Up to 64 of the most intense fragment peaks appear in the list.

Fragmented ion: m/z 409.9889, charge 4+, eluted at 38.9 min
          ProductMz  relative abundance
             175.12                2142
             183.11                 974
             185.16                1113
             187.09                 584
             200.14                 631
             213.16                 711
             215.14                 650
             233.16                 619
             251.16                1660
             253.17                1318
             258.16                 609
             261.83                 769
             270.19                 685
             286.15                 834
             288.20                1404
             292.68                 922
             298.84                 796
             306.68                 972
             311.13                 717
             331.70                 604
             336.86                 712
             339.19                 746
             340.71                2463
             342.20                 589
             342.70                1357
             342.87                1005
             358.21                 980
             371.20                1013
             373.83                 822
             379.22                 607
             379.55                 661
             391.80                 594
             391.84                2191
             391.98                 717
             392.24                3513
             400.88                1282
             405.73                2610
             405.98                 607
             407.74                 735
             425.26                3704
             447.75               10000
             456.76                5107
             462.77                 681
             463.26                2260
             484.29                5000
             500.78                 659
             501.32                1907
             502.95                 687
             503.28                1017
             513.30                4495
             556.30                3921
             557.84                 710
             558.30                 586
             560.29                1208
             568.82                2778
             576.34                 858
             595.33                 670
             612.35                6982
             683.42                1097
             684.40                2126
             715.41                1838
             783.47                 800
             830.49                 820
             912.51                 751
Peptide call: LRVDQIEVKMHLR
P(correct): 0.99
PTMs: none
Chemical formula: C71H125N23O19S
Calculated mass: 1635.9243 Da
Intensity explained: 61%
Bond coverage: 10 of 12
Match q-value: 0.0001
Source protein: Acetyl-CoA carboxylase ACC1 (ACC1, S8FE00)
Species: Toxoplasma gondii
Peak labels: y1 (175.12), b2-NH3 (253.17), y6+++ (261.83), b2 (270.19), y2 (288.20), b5++ (306.68), internal IEV (342.20), y5++ (342.70), internal RVD (371.20), y6++ (392.24), precursor-NH3++++ (405.73), precursor-NH3++++ isotope (405.98), y3 (425.26), y7-H2O++ (447.75), y7++ (456.76), b4 (484.29), y8++ (513.30), y4 (556.30), y9-NH3++ (568.82), b5 (612.35), y5 (684.40), y6 (783.47), y7 (912.51)

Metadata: Species: Toxoplasma gondii ME49. Recorded for this sample: extract: streptavidin enrichment of biotinylated proteins, in-gel tryptic digest. Digested with trypsin.